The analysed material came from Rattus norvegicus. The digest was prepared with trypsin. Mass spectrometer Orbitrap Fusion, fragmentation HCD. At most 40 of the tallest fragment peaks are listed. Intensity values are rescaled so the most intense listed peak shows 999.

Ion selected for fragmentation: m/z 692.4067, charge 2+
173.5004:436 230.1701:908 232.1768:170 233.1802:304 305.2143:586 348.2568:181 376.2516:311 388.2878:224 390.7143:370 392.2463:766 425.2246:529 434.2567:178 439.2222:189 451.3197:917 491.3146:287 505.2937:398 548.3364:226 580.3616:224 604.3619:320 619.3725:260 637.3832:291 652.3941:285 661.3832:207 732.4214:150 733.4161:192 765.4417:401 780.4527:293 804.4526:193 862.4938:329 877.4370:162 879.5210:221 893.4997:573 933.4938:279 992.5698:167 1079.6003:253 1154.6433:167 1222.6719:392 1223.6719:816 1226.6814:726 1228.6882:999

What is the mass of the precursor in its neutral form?
The m/z less the proton mass (1.00728), all multiplied by 2, is 1382.799 Da.

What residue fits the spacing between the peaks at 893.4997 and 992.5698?
They sit 99.0701 apart, and that matches valine (V) (residue mass 99.0684).

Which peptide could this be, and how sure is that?
(tmtpro)-SVGAGGAEK(tmtpro)
Probability correct: 0.99

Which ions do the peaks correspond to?
ion	m/z
cleaved tag	305.2143
b1	392.2463
y1	451.3197
b2	491.3146
b3	548.3364
y2	580.3616
b4	619.3725
b6	733.4161
y5	765.4417
b7	804.4526
y7	893.4997
b8	933.4938
y8	992.5698

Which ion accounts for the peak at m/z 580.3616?
The signal at m/z 580.3616 is annotated y2: the last 2 residues (EK), charge 1+.